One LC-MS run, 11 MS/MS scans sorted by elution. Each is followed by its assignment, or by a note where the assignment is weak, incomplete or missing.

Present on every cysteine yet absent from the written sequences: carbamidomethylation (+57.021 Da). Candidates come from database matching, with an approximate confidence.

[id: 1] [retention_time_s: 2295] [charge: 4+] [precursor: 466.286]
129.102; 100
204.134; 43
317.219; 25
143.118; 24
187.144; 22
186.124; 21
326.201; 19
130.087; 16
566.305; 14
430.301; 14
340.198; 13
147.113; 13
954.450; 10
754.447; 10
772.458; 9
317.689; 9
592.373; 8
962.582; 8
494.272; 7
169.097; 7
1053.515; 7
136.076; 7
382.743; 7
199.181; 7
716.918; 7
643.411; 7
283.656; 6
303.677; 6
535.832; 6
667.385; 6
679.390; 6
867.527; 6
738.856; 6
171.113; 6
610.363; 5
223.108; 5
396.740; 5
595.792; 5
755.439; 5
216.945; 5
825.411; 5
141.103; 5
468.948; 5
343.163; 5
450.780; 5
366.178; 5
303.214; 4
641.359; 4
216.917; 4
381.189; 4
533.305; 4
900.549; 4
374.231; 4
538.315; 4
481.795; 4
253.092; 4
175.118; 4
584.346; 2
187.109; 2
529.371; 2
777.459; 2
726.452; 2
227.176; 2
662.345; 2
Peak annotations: no assignments
Proposed sequence: none found
Measured neutral mass: 1861.115 Da

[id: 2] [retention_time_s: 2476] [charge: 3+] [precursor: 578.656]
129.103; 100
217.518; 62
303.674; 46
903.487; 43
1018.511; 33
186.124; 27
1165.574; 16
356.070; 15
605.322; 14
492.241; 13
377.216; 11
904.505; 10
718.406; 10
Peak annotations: 377.216 y3; 492.241 y4; 605.322 y5; 718.406 y6; 903.487 y8; 1018.511 y9; 1165.574 y10
Proposed sequence: KALAGKFN[Deamidated]GQLIDTTR
Confidence: 90%
Monoisotopic mass: 1732.9472 Da | Backbone bonds with an ion: 7 of 15 | Measured neutral mass: 1732.946 Da

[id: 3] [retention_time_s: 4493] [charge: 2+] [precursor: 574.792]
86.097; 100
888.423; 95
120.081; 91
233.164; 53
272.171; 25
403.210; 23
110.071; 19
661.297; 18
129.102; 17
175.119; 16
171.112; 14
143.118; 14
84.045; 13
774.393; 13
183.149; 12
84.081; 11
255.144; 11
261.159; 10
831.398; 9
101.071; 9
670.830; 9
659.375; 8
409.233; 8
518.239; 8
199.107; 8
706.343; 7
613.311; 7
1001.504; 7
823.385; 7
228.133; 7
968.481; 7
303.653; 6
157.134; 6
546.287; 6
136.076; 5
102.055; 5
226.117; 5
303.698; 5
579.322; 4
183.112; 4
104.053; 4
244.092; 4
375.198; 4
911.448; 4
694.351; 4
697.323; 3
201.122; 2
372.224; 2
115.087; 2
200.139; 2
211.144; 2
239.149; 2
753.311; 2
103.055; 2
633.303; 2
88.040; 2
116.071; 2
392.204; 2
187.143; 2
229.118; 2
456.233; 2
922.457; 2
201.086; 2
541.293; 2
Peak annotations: 86.097 immonium L/I; 88.040 immonium D; 104.053 immonium M; 120.081 immonium F; 143.118 LG-CO internal; 171.112 LG internal; 175.119 y1; 228.133 LGG internal; 233.164 a2; 255.144 y2-NH3; 261.159 b2; 272.171 y2; 375.198 b4; 403.210 y3; 518.239 y4; 661.297 y5; 831.398 y7; 888.423 y8; 1001.504 y9
Proposed sequence: FLGGIE[Methyl]DMPR
Confidence: 90%
Monoisotopic mass: 1147.5696 Da | Backbone bonds with an ion: 9 of 9 | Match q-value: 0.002 | Measured neutral mass: 1147.569 Da

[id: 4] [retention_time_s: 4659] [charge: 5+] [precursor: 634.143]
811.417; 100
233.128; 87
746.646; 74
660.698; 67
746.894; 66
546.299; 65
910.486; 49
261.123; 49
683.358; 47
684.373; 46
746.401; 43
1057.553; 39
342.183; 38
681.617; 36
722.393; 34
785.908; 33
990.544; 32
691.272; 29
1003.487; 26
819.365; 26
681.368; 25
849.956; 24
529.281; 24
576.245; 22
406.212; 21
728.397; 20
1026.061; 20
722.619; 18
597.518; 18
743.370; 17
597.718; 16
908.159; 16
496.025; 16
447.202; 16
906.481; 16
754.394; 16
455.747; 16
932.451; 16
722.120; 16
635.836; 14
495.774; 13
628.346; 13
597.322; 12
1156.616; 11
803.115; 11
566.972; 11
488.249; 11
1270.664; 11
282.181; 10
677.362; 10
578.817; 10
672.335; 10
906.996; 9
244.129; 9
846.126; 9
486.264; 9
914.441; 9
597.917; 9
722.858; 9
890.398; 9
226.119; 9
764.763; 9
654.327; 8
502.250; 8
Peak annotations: no assignments
Proposed sequence: unknown
Measured neutral mass: 3165.679 Da

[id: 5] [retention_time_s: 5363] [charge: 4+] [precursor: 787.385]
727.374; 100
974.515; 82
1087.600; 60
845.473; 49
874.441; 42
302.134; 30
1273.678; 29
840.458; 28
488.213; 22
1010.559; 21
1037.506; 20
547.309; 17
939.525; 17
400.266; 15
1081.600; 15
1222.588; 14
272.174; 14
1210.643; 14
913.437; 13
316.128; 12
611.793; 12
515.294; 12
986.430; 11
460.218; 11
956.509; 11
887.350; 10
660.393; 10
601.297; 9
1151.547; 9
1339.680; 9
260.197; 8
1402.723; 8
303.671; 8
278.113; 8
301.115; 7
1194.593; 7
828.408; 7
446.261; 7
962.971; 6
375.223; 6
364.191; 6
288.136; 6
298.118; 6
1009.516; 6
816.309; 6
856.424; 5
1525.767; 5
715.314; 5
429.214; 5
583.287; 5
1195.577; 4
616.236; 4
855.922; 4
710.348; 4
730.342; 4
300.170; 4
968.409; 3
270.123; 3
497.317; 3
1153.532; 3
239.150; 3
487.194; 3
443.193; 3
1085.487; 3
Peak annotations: 239.150 b2-NH3; 272.174 y2; 278.113 YN internal; 288.136 WE-CO internal; 298.118 WE-H2O internal; 301.115 N[Deamidated]GQ internal; 316.128 WE internal; 364.191 b6²⁺; 400.266 y3; 429.214 b7-NH3²⁺; 487.194 N[Deamidated]GQW internal; 497.317 b4; 515.294 y4; 611.793 b10²⁺; 710.348 b6-NH3; 727.374 b6; 840.458 y7; 855.922 y15²⁺; 856.424 b7-H2O; 874.441 b7; 913.437 y16²⁺; 939.525 y8; 962.971 y17²⁺; 1009.516 a8; 1010.559 y9; 1037.506 b8; 1081.600 y10; 1151.547 b9; 1194.593 a10; 1210.643 y11; 1222.588 b10; 1339.680 y12; 1525.767 y13
Proposed sequence: VRLQDDFYNAVN[Deamidated]GQWEEAAVIPDDKPR
Confidence: 95%
Monoisotopic mass: 3145.5105 Da | Backbone bonds with an ion: 18 of 26 | Measured neutral mass: 3145.511 Da

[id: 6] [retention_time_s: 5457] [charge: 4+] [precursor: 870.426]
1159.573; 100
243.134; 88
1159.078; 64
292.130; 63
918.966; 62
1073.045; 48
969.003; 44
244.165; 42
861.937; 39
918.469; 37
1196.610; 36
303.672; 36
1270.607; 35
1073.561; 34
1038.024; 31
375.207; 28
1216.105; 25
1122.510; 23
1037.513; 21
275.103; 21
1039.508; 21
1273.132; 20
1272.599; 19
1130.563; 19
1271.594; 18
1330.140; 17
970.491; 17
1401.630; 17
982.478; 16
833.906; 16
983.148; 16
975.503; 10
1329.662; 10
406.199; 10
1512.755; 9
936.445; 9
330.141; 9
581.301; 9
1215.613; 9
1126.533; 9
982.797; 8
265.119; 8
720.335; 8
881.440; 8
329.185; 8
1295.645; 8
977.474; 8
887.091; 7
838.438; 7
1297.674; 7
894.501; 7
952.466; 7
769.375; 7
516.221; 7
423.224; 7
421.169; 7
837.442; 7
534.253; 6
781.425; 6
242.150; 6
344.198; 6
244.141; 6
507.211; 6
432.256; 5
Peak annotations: 244.165 y2; 329.185 b3; 330.141 QNS internal; 375.207 y3; 769.375 b14²⁺; 833.906 b15²⁺; 837.442 y7; 918.966 b17²⁺; 952.466 y8; 975.503 b18²⁺; 1039.508 y9; 1126.533 y10; 1270.607 y12; 1401.630 y13
Proposed sequence: TVQNSDTVKNHELAQ[Deamidated]AVIQMGSSSDYTVVMPK
Confidence: 35%
Runners-up: TVQNSDTVKN[Deamidated]HELAQAVIQMGSSSDYTVVMPK 25%; TVQN[Deamidated]SDTVKNHELAQAVIQMGSSSDYTVVMPK 20%
Measured neutral mass: 3477.675 Da

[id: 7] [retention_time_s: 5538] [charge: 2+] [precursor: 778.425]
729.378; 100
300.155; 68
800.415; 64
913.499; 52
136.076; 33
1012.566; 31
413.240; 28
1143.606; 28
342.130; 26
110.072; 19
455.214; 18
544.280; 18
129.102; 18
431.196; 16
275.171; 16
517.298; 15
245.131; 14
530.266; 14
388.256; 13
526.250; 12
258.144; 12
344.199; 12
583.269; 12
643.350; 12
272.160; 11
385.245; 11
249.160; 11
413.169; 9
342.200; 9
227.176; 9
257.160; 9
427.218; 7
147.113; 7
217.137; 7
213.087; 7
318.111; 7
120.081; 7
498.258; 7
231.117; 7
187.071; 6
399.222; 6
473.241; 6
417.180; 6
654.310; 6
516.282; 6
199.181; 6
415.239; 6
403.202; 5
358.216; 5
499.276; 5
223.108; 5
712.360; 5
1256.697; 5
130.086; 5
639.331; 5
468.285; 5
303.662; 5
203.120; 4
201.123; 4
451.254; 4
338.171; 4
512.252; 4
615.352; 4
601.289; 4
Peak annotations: 129.102 y1-H2O; 130.086 y1-NH3; 147.113 y1; 187.071 b2; 199.181 II-CO internal; 203.120 MV-CO internal; 213.087 PD internal; 217.137 IM-CO internal; 227.176 II internal; 231.117 MV internal; 245.131 IM internal; 257.160 y2-H2O; 258.144 y2-NH3; 272.160 a3; 275.171 y2; 300.155 b3; 342.130 PDE internal; 342.200 DII internal; 344.199 IMV internal; 358.216 IIM internal; 385.245 a4; 388.256 y3; 413.169 APDE internal; 413.240 b4; 415.239 MVLA internal; 455.214 PDEI internal; 473.241 DIIM internal; 516.282 a5; 517.298 y4; 544.280 b5; 583.269 PDEIQ internal; 615.352 a6; 643.350 b6; 729.378 y6; 800.415 y7; 913.499 y8; 1012.566 y9; 1143.606 y10; 1256.697 y11
Proposed sequence: ADIIMVLAPDEIQK
Confidence: 99%
Monoisotopic mass: 1554.8327 Da | Backbone bonds with an ion: 11 of 13 | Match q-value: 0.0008 | Measured neutral mass: 1554.835 Da

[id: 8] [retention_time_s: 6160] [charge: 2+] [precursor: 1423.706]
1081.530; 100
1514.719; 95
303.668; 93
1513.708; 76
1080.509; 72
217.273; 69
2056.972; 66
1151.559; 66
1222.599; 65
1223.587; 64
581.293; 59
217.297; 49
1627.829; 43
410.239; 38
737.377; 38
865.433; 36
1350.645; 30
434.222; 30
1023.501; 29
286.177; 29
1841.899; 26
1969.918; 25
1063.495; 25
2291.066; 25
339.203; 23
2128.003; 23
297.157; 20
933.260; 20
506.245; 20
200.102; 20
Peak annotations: 200.102 AQ internal; 286.177 b3; 339.203 b4-H2O; 410.239 b5-H2O; 434.222 y4; 581.293 y5; 737.377 y7; 865.433 y9; 1023.501 y11; 1063.495 y12-NH3; 1080.509 y12; 1151.559 y13; 1222.599 y14; 1514.719 y16; 1841.899 y19; 1969.918 y21; 2056.972 y22; 2128.003 y23; 2291.066 y24
Proposed sequence: TIAAAQYASGADVIYQ[Deamidated]AAGGTGAGVFSEAK
Confidence: 30%
Runners-up: TIAAAQYASGADVIYQAAGGTGAGVFSEAK via the M+1 peak 15%
Measured neutral mass: 2845.397 Da

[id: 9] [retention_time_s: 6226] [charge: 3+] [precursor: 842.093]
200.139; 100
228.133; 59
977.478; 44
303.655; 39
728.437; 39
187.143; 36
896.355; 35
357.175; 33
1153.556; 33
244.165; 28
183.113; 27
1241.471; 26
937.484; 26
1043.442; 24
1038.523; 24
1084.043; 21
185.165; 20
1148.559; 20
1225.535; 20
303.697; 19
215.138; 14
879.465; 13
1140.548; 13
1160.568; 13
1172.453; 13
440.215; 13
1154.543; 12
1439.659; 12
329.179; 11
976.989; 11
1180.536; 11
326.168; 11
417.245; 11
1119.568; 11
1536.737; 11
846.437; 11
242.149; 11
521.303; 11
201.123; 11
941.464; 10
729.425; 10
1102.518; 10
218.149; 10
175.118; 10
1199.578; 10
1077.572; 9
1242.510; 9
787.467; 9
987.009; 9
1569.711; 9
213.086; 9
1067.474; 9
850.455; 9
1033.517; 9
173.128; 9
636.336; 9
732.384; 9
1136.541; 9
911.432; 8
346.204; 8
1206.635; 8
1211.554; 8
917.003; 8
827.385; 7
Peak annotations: 200.139 a2; 201.123 y2-NH3; 218.149 y2; 228.133 b2; 329.179 a3; 346.204 y3; 357.175 b3; 417.245 y4; 440.215 b4-H2O; 728.437 y7; 827.385 b8-NH3; 941.464 y16²⁺; 976.989 y17²⁺; 1033.517 y18²⁺; 1084.043 y19²⁺; 1136.541 b10-H2O; 1148.559 y20²⁺; 1153.556 b20²⁺; 1154.543 b10; 1439.659 b12
Proposed sequence: NLETIASDYFERDQLPTLAQAK via the M+1 peak
Confidence: 99%
Monoisotopic mass: 2522.2653 Da | Backbone bonds with an ion: 11 of 21 | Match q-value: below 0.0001 | Measured neutral mass: 2523.257 Da (M+1 peak)

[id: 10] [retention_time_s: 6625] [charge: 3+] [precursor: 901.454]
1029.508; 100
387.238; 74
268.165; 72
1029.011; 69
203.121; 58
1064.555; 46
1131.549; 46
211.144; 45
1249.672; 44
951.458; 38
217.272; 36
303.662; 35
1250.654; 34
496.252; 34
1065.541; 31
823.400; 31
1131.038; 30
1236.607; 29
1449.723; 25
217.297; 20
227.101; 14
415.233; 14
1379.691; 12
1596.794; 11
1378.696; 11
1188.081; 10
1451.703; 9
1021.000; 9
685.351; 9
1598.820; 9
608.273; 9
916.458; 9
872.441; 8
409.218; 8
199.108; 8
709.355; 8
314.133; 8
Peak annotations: 203.121 a2; 268.165 PLG internal; 314.133 PES internal; 409.218 y3; 415.233 PLGF internal; 496.252 y4; 709.355 y6; 823.400 y7; 872.441 y15²⁺; 951.458 y8; 1029.011 y18²⁺; 1029.508 y18²⁺ 13C; 1064.555 y9; 1131.038 y20²⁺; 1131.549 y20²⁺ 13C; 1249.672 y11; 1378.696 y12; 1379.691 y12 13C; 1449.723 y13; 1596.794 y14
Proposed sequence: MVPLGFPESFFAEGKLQNNVSFSR via the M+1 peak
Confidence: 99%
Monoisotopic mass: 2700.3370 Da | Backbone bonds with an ion: 13 of 23 | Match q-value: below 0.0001 | Measured neutral mass: 2701.340 Da (M+1 peak)

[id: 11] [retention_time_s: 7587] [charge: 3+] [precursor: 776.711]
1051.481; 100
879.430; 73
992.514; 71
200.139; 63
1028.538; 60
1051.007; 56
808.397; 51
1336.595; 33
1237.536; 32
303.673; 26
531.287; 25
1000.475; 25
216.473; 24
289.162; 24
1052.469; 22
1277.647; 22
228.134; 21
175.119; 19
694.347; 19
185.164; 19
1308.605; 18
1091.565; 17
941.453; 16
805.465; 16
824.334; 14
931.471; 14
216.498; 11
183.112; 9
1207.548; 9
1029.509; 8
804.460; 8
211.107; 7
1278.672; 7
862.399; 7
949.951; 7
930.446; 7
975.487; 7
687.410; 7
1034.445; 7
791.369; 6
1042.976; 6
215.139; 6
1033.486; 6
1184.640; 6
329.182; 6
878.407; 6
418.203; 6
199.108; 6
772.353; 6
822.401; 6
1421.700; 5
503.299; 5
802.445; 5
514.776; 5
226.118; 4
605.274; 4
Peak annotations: 175.119 y1; 200.139 a2; 211.107 b2-NH3; 215.139 LT internal; 228.134 b2; 289.162 y2; 329.182 b3; 418.203 y3; 531.287 y4; 694.347 y5; 772.353 y12²⁺; 791.369 y6-NH3; 808.397 y6; 862.399 y7-NH3; 879.430 y7; 941.453 y15-NH3²⁺; 949.951 y15²⁺; 975.487 y8-NH3; 992.514 y8; 1000.475 y16²⁺; 1034.445 b9-NH3; 1051.007 y17²⁺; 1051.481 b9; 1091.565 y9; 1237.536 b10; 1277.647 y10; 1336.595 b11
Proposed sequence: NLTTQQVEDWVIANYLENR + a sodium ion in place of a proton (+21.982 Da) (site open)
Confidence: 90%
Measured neutral mass: 2327.111 Da

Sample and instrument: Sample organism: Streptococcus mutans serotype C. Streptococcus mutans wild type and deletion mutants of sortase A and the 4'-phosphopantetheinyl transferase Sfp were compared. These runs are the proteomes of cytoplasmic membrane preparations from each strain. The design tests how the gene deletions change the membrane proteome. Sample details: material: cytoplasmic membrane; medium: Terleckyj defined medium; genotype: wild type. Proteolysis was carried out with trypsin. Instrument used: Q Exactive HF.